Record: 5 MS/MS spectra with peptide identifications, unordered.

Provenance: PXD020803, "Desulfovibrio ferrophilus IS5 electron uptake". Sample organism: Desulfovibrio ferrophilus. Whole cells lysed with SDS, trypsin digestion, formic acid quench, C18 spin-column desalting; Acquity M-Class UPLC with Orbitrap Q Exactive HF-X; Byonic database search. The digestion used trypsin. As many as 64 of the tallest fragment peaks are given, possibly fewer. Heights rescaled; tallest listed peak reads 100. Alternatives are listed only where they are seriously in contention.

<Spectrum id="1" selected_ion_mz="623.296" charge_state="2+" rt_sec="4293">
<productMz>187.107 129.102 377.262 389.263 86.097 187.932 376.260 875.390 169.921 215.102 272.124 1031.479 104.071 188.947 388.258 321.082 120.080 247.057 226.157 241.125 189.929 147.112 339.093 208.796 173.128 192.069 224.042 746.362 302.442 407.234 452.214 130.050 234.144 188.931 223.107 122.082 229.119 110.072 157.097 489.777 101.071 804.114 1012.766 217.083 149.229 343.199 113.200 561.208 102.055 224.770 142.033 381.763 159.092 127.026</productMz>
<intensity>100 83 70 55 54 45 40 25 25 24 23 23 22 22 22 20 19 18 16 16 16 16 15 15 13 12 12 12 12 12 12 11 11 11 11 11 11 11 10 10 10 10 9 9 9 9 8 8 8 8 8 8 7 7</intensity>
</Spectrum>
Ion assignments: y1 (147.112); y2 (234.144); y4 (452.214); y6 (746.362); y7 (875.390); y9 (1031.479); b2 (215.102); b3 (272.124); y1-H2O (129.102); a2 (187.107); immonium E (102.055); immonium F (120.080)
Proposed peptide: DVGVEFFSMSK
Posterior probability: 99%
Not ruled out: n/a
Theoretical neutral mass: 1244.5747 Da | Residues whose order the peaks leave open: D1-V2, S8-M9

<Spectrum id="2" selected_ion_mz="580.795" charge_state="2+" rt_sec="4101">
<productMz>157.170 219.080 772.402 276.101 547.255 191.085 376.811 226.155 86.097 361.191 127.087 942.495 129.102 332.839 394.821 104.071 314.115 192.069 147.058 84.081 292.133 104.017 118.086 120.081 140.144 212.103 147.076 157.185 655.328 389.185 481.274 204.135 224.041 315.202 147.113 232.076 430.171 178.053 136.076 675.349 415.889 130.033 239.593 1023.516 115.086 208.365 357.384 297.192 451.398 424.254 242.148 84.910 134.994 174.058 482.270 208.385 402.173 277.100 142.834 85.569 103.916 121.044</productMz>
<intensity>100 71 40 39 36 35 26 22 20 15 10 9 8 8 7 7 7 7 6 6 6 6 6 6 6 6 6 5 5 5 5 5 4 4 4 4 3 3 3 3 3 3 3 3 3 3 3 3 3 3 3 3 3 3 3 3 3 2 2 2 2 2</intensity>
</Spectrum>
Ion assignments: y1 (118.086); y2 (292.133); y5 (547.255); y6 (675.349); y7 (772.402); b2 (219.080); b3 (276.101); b4 (389.185); b3-CH4SO (212.103); a2 (191.085); a4 (361.191); internal PK (226.155); internal GC[+71.0371] (232.076); internal AGL (242.148); internal PKPT (424.254); internal PKPTG (481.274); internal PKPTGC[+71.0371] (655.328); immonium K-NH3 (84.081); immonium L/I (86.097)
Proposed peptide: M[+15.9949]AGLPKPTGC[+71.0371]V
Posterior probability: 90%
Not ruled out: n/a

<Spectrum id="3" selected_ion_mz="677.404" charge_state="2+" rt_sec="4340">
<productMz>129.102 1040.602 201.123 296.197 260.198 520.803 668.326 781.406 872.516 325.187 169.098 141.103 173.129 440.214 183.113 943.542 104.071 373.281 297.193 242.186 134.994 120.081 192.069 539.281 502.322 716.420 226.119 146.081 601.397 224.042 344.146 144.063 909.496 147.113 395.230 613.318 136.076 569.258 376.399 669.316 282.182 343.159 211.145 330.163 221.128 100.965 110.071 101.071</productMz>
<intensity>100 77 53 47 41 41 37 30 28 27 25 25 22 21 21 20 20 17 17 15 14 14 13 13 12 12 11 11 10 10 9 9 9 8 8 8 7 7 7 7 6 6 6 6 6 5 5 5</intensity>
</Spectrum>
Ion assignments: y2 (260.198); y3 (373.281); y4 (502.322); y5 (601.397); y6 (716.420); y8 (872.516); y9 (943.542); y10 (1040.602); y10++ (520.803); b2 (201.123); y2-H2O (242.186); b2-H2O (183.113); b3-H2O (296.197); a2 (173.129); internal PA-CO (141.103); internal PA (169.098); internal LP (211.145); internal PAG (226.119); internal LPA (282.182); internal PAGV (325.187); internal AGVD (343.159); internal DVE (344.146); internal PAGVD (440.214); internal PAGVDV (539.281)
Proposed peptide: LSLPAGVDVEIKL
Posterior probability: 99%
Not ruled out: n/a
Theoretical neutral mass: 1352.7915 Da | Residues whose order the peaks leave open: L1-S2, G6-V7, K12-L13

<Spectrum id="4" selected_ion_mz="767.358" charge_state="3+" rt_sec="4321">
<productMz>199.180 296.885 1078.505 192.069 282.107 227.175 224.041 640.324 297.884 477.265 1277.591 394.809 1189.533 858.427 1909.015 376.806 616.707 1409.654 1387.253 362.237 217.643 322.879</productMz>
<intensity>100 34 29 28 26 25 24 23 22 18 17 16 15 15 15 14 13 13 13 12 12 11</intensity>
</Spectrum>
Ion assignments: y3 (362.237); y4 (477.265); y5 (640.324); y7 (858.427); y9 (1078.505); y11 (1277.591); b2 (227.175); y10-NH3 (1189.533); a2 (199.180)
Proposed peptide: IIGDNTDMYAQGYFAYDSKK
Posterior probability: 90%
Not ruled out: n/a
Theoretical neutral mass: 2299.0467 Da | Residues whose order the peaks leave open: G3-Y9, A10-Q11, G12-Y13, F14-A15, S18-K20

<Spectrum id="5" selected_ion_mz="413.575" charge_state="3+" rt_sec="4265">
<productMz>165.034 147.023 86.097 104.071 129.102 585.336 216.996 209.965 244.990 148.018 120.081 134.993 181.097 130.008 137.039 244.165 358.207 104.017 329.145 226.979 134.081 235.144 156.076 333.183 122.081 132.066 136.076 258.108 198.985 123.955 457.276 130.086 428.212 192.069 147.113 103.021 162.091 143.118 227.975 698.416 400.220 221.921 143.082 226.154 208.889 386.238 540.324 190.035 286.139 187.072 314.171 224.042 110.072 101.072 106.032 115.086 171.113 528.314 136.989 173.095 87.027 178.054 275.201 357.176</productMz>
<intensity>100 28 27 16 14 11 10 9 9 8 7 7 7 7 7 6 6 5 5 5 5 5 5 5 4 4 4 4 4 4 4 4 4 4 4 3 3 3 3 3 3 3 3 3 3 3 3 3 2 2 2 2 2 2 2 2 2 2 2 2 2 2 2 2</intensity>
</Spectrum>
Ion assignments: y1 (147.113); y2 (244.165); y4 (358.207); y5 (457.276); y6 (528.314); y7 (585.336); y8 (698.416); b2 (143.082); b3 (258.108); b4 (329.145); b5 (428.212); y1-H2O (129.102); y1-NH3 (130.086); y2-H2O (226.154); a2 (115.086); a5 (400.220); immonium L/I (86.097)
Proposed peptide: AADAVLLGAVGGPK
Posterior probability: 99%
Not ruled out: n/a
Theoretical neutral mass: 1237.7030 Da | Residues whose order the peaks leave open: none